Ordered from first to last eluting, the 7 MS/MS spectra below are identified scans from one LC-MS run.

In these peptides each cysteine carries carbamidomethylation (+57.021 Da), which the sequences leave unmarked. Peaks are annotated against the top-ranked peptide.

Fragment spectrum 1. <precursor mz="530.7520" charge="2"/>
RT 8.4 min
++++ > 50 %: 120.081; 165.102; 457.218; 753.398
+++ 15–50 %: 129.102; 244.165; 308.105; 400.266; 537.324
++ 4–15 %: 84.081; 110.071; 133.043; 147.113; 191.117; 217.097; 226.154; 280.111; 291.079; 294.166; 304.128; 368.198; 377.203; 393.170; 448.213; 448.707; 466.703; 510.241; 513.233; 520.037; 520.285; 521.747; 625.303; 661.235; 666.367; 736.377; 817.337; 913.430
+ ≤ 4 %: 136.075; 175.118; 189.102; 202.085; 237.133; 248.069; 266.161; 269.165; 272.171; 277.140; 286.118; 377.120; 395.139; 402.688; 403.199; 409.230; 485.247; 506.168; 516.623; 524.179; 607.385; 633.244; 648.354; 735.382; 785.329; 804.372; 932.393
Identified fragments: 147.113 = y1 +K; 244.165 = y2 +P; 400.266 = y3 +R; 537.324 = y4 +H; 269.165 = y4^2+; 666.367 = y5 +E; 753.398 = y6 +S; 377.203 = y6^2+; 913.430 = y7 +C; 457.218 = y7^2+; 308.105 = b2 +FC; 395.139 = b3 +S; 524.179 = b4 +E; 661.235 = b5 +H; 817.337 = b6 +R; 129.102 = y1-H2O; 226.154 = y2-H2O; 648.354 = y5-H2O; 735.382 = y6-H2O; 736.377 = y6-NH3; 368.198 = y6-H2O^2+; 448.213 = y7-H2O^2+; 448.707 = y7-NH3^2+; 506.168 = b4-H2O; 280.111 = a2; 633.244 = a5; 521.747 = precursor-H2O^2+; 248.069 = int. CS; 294.166 = int. HR; 510.241 = int. SEHR; 84.081 = immonium K-NH3; 110.071 = immonium H; 120.081 = immonium F; 133.043 = immonium C(cam)
Proposed sequence: FCSEHRPK
Confidence in the match: 0.99

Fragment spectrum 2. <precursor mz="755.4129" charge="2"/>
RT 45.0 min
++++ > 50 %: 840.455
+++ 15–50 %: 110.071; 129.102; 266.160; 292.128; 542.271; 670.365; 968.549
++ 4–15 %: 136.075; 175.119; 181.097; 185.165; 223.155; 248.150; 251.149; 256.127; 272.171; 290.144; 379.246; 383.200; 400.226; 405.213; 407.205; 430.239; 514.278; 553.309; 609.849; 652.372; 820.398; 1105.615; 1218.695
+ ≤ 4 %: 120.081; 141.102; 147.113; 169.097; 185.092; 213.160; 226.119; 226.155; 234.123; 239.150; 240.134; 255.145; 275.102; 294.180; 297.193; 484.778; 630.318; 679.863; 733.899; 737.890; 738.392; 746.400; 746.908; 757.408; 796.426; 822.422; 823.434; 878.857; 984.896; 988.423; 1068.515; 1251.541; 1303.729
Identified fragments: 175.119 = y1 +R; 272.171 = y2 +P; 430.239 = y4 +GT; 630.318 = y6 +AE; 840.455 = y8 +PL; 968.549 = y9 +K; 484.778 = y9^2+; 1105.615 = y10 +H; 553.309 = y10^2+; 1218.695 = y11 +L; 609.849 = y11^2+; 292.128 = b2 +YQ; 405.213 = b3 +L; 542.271 = b4 +H; 670.365 = b5 +K; 255.145 = y2-NH3; 823.434 = y8-NH3; 275.102 = b2-NH3; 514.278 = a4; 746.400 = precursor-H2O^2+; 223.155 = int. LH-CO; 226.155 = int. KP; 251.149 = int. LH; 256.127 = int. GTP; 266.160 = int. HK; 379.246 = int. LHK; 110.071 = immonium H; 136.075 = immonium Y; 746.908 = precursor-H2O^2+ 13C
Proposed sequence: YQLHKPLAEGTPR
Confidence in the match: 0.99

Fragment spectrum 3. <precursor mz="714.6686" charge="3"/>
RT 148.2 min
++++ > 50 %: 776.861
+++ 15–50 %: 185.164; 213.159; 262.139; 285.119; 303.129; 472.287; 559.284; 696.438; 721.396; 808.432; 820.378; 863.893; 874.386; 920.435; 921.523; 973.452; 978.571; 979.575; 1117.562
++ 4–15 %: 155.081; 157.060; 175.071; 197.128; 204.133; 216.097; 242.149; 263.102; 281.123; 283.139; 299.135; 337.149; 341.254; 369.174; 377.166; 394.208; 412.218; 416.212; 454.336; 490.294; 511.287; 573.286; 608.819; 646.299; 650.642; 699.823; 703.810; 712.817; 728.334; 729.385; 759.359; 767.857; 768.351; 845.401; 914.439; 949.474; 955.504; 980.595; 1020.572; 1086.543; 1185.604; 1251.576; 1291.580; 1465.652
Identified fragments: 262.139 = y2 +DK; 377.166 = y3 +D; 573.286 = y5 +PV; 729.385 = y6 +R; 1251.576 = y10; 699.823 = y11^2+ +F; 728.334 = y12^2+ +G; 776.861 = y13^2+ +P; 820.378 = y14^2+ +S; 863.893 = y15^2+ +S; 920.435 = y16^2+ +L; 175.071 = b2 +SS; 303.129 = b3 +Q; 416.212 = b4 +L; 767.857 = y13-H2O^2+; 768.351 = y13-NH3^2+; 157.060 = b2-H2O; 285.119 = b3-H2O; 874.386 = b9-NH3
Proposed sequence: SSQLSSPGFCNTFRPVDDK
Confidence in the match: 0.99

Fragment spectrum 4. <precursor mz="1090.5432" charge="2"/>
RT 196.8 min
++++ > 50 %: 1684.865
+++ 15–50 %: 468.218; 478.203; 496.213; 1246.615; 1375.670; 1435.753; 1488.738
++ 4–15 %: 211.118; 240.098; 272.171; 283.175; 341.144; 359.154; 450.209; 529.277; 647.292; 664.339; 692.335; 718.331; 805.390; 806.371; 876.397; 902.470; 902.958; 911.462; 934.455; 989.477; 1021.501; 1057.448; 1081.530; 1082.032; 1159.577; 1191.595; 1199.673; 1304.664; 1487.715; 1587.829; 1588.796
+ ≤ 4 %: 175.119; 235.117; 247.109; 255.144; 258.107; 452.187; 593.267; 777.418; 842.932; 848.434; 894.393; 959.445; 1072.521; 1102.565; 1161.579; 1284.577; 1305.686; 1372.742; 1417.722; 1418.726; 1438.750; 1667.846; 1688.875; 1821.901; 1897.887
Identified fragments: 175.119 = y1 +R; 272.171 = y2 +P; 647.292 = y6; 718.331 = y7 +A; 876.397 = y9 +AS; 989.477 = y10 +L; 1102.565 = y11 +L; 1159.577 = y12 +G; 1246.615 = y13 +S; 1375.670 = y14 +E; 1488.738 = y15 +L; 1587.829 = y16 +V; 1684.865 = y17 +P; 842.932 = y17^2+; 1821.901 = y18 +H; 911.462 = y18^2+; 258.107 = b2 +[+42.0106]-SQ; 359.154 = b3 +T; 496.213 = b4 +H; 593.267 = b5 +P; 692.335 = b6 +V; 934.455 = b8 +LE; 1021.501 = b9 +S; 1191.595 = b11 +GL; 1304.664 = b12 +L; 255.144 = y2-NH3; 1667.846 = y17-NH3; 902.470 = y18-H2O^2+; 902.958 = y18-NH3^2+; 240.098 = b2-H2O; 341.144 = b3-H2O; 478.203 = b4-H2O; 468.218 = a4; 664.339 = a6; 1081.530 = precursor-H2O^2+; 1082.032 = precursor-NH3^2+; 235.117 = int. HP
Proposed sequence: [+42.0106]-SQTHPVLESGLLASAGCSAPR
Confidence in the match: 0.99

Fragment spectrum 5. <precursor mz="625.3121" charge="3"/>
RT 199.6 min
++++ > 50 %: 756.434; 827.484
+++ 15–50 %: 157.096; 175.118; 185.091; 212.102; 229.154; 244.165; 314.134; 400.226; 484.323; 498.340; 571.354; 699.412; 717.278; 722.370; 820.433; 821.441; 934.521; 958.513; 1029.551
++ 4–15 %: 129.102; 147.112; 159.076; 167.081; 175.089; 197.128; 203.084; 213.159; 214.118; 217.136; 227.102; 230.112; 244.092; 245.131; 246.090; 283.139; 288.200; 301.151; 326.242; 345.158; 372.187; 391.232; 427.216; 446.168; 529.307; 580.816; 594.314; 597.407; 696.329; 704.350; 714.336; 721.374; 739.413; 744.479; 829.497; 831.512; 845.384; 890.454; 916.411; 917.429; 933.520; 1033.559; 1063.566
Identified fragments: 175.118 = y1 +R; 288.200 = y2 +L; 484.323 = y4 +PV; 571.354 = y5 +S; 699.412 = y6 +Q; 756.434 = y7 +G; 958.513 = y9 +MA; 1029.551 = y10 +A; 159.076 = b2 +AS; 230.112 = b3 +A; 301.151 = b4 +A; 372.187 = b5 +A; 714.336 = b9; 845.384 = b10 +M; 916.411 = b11 +A; 739.413 = y7-NH3; 212.102 = b3-H2O; 283.139 = b4-H2O; 696.329 = b9-H2O; 157.096 = int. SP-CO; 167.081 = int. SP-H2O; 175.089 = int. MA-CO; 185.091 = int. SP; 197.128 = int. PV; 203.084 = int. MA; 213.159 = int. VL; 214.118 = int. AAA; 244.092 = int. DAG
Proposed sequence: ASAAAVDAGMAMAGQSPVLR
Confidence in the match: 0.99

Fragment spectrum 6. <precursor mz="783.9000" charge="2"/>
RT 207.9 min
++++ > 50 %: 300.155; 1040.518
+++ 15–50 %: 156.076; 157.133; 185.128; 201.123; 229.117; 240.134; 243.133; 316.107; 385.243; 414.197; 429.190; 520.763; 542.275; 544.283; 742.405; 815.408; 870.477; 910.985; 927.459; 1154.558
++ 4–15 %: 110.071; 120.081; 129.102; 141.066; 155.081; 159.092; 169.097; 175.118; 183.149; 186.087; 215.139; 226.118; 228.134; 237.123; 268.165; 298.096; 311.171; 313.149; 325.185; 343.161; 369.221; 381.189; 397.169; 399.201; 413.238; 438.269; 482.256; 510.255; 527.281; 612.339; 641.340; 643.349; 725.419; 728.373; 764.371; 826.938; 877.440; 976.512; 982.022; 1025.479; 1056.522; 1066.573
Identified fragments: 156.076 = y1 +H; 316.107 = y2 +C; 429.190 = y3 +L; 542.275 = y4 +L; 641.340 = y5 +V; 728.373 = y6 +S; 815.408 = y7 +S; 1040.518 = y9 +PQ; 520.763 = y9^2+; 1154.558 = y10 +N; 185.128 = b2 +AL; 300.155 = b3 +D; 413.238 = b4 +I; 527.281 = b5 +N; 298.096 = y2-H2O; 399.201 = y7-H2O^2+; 510.255 = b5-NH3; 157.133 = a2; 385.243 = a4; 201.123 = int. LD-CO; 226.118 = int. PQ; 228.134 = int. IN; 229.117 = int. LD; 313.149 = int. PQS; 325.185 = int. INP; 343.161 = int. DIN; 110.071 = immonium H
Proposed sequence: ALDINPQSSVLLCH
Confidence in the match: 0.99

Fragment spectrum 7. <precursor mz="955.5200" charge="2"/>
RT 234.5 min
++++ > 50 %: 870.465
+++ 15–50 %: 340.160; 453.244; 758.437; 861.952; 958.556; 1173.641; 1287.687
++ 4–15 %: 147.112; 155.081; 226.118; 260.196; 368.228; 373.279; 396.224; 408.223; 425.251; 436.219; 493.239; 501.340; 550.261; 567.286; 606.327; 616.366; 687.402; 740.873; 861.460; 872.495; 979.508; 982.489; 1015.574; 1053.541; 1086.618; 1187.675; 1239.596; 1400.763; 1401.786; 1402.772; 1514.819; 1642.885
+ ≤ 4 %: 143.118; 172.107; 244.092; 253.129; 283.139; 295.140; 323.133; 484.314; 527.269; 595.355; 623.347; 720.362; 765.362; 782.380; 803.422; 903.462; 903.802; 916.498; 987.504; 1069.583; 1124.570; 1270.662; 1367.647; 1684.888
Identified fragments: 147.112 = y1 +K; 260.196 = y2 +L; 373.279 = y3 +L; 501.340 = y4 +Q; 616.366 = y5 +D; 687.402 = y6 +A; 758.437 = y7 +A; 958.556 = y9 +SL; 1086.618 = y10 +Q; 1173.641 = y11 +S; 1287.687 = y12 +N; 1400.763 = y13 +L; 1514.819 = y14 +N; 1642.885 = y16 +GA; 870.465 = y17^2+ +P; 396.224 = b5; 623.347 = b7 +NL; 484.314 = y4-NH3; 1069.583 = y10-NH3; 1270.662 = y12-NH3; 861.460 = y17-H2O^2+; 861.952 = y17-NH3^2+; 493.239 = b6-NH3; 606.327 = b7-NH3; 720.362 = b8-NH3; 143.118 = a2; 368.228 = a5; 595.355 = a7; 155.081 = int. PG; 226.118 = int. PGA; 244.092 = int. DQ; 340.160 = int. PGAN; 453.244 = int. PGANL; 567.286 = int. PGANLN
Proposed sequence: GLPGANLNSQSLAADQLLK
Confidence in the match: 0.99

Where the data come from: Taxonomy: Homo sapiens. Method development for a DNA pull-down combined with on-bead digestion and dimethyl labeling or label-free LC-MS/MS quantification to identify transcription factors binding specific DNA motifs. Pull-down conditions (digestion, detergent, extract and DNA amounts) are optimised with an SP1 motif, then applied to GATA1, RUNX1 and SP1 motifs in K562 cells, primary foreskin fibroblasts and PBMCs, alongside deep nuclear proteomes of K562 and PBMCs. The sample: strain: K562; treatment: none (nuclear proteome); extract: nuclear extract, FASP digest; method: label-free, SAX fractionation; fraction: SAX pH 11. The fragmentation method was HCD.